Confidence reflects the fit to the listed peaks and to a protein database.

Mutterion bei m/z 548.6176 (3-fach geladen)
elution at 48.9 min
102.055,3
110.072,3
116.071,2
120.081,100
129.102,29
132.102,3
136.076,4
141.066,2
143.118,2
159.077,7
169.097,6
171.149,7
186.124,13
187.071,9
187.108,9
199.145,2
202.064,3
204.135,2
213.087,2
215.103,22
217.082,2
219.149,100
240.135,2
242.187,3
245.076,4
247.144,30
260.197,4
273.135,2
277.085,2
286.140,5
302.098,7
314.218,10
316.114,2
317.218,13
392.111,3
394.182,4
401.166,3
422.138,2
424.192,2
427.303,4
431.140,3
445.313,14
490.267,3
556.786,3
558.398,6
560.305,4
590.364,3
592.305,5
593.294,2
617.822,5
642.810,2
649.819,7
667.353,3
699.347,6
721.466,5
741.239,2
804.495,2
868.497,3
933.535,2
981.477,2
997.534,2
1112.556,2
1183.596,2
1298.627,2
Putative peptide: FVVDADEM[Oxidation]YLKGKL
P(correct): 0.99
Competing matches: nothing close
Calculated monoisotopic mass: 1642.8276 Da | Precursor mass error: +2.0 ppm | Bonds covered: 12 of 13 | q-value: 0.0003 | Measured neutral mass: 1642.831 Da | Residues the ladder does not order: F1-V2
Marked peaks: 102.055 = imm(E), 120.081 = imm(F), 132.102 = y1, 136.076 = imm(Y), 159.077 = internal-DA-CO, 171.149 = internal-VV-CO, 186.124 = internal-KG, 187.071 = internal-DA, 187.108 = internal-VD-CO, 199.145 = internal-VV, 215.103 = internal-VD, 217.082 = internal-DE-CO, 219.149 = a2, 242.187 = y2-H2O, 245.076 = internal-DE, 247.144 = b2, 260.197 = y2, 277.085 = internal-EM[Oxidation], 286.140 = internal-VDA, 302.098 = internal-DAD, 314.218 = internal-KGK, 316.114 = internal-ADE, 317.218 = y3, 392.111 = internal-DEM[Oxidation], 401.166 = internal-VDAD, 424.192 = internal-M[Oxidation]YL, 427.303 = y4-H2O, 431.140 = internal-DADE, 445.313 = y4, 490.267 = y8-H2O++, 556.786 = y9++, 558.398 = y5, 560.305 = y10-CH4SO++, 592.305 = y10++, 617.822 = y11-CH4SO++, 649.819 = y11++, 667.353 = y12-CH4SO++, 699.347 = y12++, 721.466 = y6, 804.495 = y7-CH4SO, 868.497 = y7, 933.535 = y8-CH4SO, 997.534 = y8, 1112.556 = y9, 1183.596 = y10, 1298.627 = y11

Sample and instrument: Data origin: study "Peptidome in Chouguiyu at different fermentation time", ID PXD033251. Material from Siniperca chuatsi was analysed. Experimental condition: material: fermented fish (Chouguiyu); treatment: spontaneous fermentation; time: 8 days fermentation; extract: peptide extract (0.01 M HCl, ethanol deproteinised). No protease was used to prepare these peptides. The fragmentation method was HCD, and the measurements were made on Q Exactive HF.